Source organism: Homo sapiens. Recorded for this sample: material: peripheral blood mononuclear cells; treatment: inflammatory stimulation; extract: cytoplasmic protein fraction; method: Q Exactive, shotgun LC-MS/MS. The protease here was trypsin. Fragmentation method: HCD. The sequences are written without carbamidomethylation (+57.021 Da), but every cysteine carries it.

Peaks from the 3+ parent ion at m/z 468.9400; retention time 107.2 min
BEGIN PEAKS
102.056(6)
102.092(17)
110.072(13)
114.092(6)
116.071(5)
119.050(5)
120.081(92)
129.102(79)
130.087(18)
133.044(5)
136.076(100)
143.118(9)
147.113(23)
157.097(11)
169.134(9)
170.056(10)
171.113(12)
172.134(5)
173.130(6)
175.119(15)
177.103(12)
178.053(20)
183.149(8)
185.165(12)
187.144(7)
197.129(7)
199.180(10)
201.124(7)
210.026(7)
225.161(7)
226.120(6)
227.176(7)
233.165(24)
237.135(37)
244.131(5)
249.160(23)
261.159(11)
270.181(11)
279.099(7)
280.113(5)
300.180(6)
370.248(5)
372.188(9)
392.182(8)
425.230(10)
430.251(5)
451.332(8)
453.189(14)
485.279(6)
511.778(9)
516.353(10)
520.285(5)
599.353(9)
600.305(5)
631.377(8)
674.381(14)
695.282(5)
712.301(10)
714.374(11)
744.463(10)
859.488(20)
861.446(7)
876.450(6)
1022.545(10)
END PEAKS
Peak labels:
147.11 → y1
516.35 → y4
631.38 → y5
744.46 → y6
859.49 → y7
430.25 → y7++
1022.55 → y8
511.78 → y8++
171.11 → b2
270.18 → b3
129.10 → y1-H2O
130.09 → y1-NH3
370.25 → y3-H2O
143.12 → a2
372.19 → int. DKQ
392.18 → int. LYD
136.08 → Imm-Y
Possible identities:
1. LGVLYDLDKQIK 0.99
Theoretical neutral mass: 1403.8024 Da; Precursor mass error: -3.0 ppm; Matched intensity: 39%; Neutral mass: 1403.798 Da; Residues the ladder does not order: L1-G2, K9-I11